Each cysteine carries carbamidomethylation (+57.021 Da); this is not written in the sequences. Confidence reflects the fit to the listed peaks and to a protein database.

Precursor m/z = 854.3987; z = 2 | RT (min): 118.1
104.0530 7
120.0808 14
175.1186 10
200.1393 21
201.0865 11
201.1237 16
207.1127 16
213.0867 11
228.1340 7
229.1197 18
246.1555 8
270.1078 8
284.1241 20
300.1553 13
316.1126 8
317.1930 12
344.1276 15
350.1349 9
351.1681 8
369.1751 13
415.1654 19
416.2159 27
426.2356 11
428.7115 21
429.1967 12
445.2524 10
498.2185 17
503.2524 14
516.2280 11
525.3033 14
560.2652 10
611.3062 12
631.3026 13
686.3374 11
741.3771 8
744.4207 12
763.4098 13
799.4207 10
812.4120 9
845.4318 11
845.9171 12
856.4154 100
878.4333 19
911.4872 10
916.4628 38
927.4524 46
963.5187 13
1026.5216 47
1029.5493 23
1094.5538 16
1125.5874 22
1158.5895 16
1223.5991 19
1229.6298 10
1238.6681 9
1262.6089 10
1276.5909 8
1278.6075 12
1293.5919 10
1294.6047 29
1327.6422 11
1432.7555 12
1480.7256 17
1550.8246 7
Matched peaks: y1 175.1186, y2 246.1555, y4 445.2524, y6 744.4207, y8 916.4628, y9 1029.5493, y10 1158.5895, y11 1229.6298, b3 350.1349, a2 207.1127, imm. F 120.0808
Peptide call: SFDEAELGDWLAQAR
Probability: 0.99
Molecular formula: C75H110N20O26
Bond coverage: 9 of 14
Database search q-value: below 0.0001
Observed mass: 1706.783 Da
Stretches of unproven order: S1-D3, G8-D9, W10-L11, A12-Q13

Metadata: Digested with trypsin. The instrument was Orbitrap Exploris 480, and the fragmentation method was HCD.